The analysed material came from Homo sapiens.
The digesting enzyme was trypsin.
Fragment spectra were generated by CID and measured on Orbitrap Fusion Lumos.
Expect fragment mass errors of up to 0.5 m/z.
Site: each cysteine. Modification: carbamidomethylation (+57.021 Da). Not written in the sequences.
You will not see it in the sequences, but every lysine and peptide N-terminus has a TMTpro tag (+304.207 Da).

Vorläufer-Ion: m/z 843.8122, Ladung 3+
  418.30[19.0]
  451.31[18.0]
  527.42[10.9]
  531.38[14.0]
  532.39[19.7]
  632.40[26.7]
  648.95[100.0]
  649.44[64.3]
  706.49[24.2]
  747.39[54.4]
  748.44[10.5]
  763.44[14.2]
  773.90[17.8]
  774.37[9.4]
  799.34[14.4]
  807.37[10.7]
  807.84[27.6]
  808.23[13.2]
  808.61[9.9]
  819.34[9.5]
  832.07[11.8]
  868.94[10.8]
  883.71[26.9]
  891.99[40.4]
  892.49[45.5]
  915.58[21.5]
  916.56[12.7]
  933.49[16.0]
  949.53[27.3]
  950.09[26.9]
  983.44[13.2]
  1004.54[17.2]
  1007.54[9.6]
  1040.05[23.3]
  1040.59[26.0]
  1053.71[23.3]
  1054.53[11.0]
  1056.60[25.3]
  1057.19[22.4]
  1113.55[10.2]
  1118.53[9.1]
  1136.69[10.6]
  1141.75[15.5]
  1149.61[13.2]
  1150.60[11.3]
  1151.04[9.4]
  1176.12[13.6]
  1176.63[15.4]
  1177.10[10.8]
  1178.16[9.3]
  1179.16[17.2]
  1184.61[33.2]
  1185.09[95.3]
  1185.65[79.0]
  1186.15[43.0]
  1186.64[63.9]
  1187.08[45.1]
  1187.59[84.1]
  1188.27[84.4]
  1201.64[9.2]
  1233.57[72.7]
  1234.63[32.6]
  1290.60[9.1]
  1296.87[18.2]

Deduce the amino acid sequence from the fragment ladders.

The neutral mass is 2528.415 Da for the 3+ precursor at m/z 843.8122.

y series, read from the C-terminus, beginning at water plus a proton (19.018):
y1 451.31: +432.29 = K(+304.21)
y2 883.71: +432.40 = K(+304.21)
y4 1053.71: +170.00 = perhaps A + V, or G + L/I (order unknown)
y6 1296.87: +243.16 = perhaps D + Q, or E + N, or G + W, or R + S (order unknown)
From the last y ion up to MH+: 1232.55 = a gap, left open

b series, read from the N-terminus, starting from a proton (1.007):
b1 418.30: +417.29 = L/I with the terminal +304.21
b3 632.40: +214.10 = perhaps D + V, or L/I + T (order unknown)
b4 747.39: +114.99 = D
b5 933.49: +186.10 = W
b6 1004.54: +71.05 = A
b7 1118.53: +113.99 = N
b8 1233.57: +115.04 = D
b9 1290.60: +57.03 = G

Across the two ladders, b 1290.60 to the complement of y 1053.71: 186.12 = W

Putting the steps together: L[gap 214.10]DWANDGW[gap 170.00]KK. This is not a full sequence. L = Leu or Ile.

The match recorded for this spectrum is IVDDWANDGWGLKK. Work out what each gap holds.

VD accounts for the 214.10 gap (calc. 214.095).
GL accounts for the 170.00 gap (calc. 170.106).
Total: 2528.421 Da calculated, 2528.415 Da from the precursor.

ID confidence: firm, 99%
Explained peaks: 418.30 = b1, 451.31 = y1, 632.40 = b3, 648.95 = y6²⁺, 706.49 = y7²⁺, 747.39 = b4, 748.44 = b4 M+1, 763.44 = y8²⁺, 883.71 = y2, 892.49 = y10²⁺, 933.49 = b5, 949.53 = y11²⁺, 1004.54 = b6, 1040.05 = b13²⁺, 1053.71 = y4, 1054.53 = y4 M+1, 1056.60 = y13²⁺, 1118.53 = b7, 1233.57 = b8, 1234.63 = b8 M+1, 1290.60 = b9, 1296.87 = y6